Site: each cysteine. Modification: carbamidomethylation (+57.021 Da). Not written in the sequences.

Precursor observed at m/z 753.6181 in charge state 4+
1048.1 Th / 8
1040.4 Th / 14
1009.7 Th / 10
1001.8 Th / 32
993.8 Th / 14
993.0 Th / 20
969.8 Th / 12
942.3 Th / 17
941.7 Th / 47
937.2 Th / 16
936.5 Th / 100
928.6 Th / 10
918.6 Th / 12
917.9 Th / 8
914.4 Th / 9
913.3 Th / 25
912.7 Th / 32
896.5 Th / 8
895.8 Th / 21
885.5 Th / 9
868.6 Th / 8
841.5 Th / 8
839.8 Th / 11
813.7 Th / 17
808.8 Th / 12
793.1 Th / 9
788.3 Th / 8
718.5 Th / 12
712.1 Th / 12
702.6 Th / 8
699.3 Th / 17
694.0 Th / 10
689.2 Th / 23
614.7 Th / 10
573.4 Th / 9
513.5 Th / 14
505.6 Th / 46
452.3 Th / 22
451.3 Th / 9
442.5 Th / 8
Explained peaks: 505.6 is y9++; 573.4 is y5; 694.0 is y19+++; 912.7 is y8 or y25+++; 936.5 is y26+++; 1001.8 is b19++; 1009.7 is y9
Putative peptide: GM[Oxidation]ADQDGLKPTIDKPSEDSPPLEMLGPR selected as M+1, likely
Measured neutral mass: 3010.443 Da (M+1 peak)

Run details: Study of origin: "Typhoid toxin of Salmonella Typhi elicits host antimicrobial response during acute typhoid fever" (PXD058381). Material from Homo sapiens was analysed. Recorded for this sample: material: blood plasma, immunodepleted of 14 abundant proteins. Cleaved with trypsin. Acquired on LTQ Orbitrap Elite with CID. Fragment masses are of low resolution, good to about 0.5 m/z.